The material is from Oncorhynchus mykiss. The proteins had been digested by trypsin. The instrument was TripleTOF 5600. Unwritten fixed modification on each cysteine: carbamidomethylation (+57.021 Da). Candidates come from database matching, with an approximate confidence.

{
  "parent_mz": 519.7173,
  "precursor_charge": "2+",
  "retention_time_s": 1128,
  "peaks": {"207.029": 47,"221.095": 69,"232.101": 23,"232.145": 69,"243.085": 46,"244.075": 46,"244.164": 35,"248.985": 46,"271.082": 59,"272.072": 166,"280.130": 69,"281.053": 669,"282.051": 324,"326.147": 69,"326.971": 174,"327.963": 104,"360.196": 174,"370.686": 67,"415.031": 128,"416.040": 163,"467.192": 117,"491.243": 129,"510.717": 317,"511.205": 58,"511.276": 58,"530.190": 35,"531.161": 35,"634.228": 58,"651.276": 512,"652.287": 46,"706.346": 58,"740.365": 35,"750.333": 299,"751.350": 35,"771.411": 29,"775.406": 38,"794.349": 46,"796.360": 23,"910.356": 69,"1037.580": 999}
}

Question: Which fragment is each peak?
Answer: 232.145 = y_2 +GR, 360.196 = y_3 +Q, 491.243 = y_4 +M, 651.276 = y_5 +C, 750.333 = y_6 +V, 910.356 = y_7 +C, 271.082 = b_2-H2O, 272.072 = b_2-NH3, 530.190 = b_4-H2O, 531.161 = b_4-NH3, 510.717 = parent-H2O 2+, 511.205 = parent-NH3 2+

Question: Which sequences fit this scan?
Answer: QCVCMQGR [very strong]

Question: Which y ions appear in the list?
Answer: y2, y3, y4, y5, y6 and y7.

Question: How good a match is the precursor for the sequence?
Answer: A theoretical m/z of 519.7175 puts the error at -0.4 ppm.

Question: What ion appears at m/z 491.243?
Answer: Ion: y_4. m/z: 491.243. Corresponds to the last 4 residues (MQGR), charge 1+.

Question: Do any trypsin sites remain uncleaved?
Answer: Zero.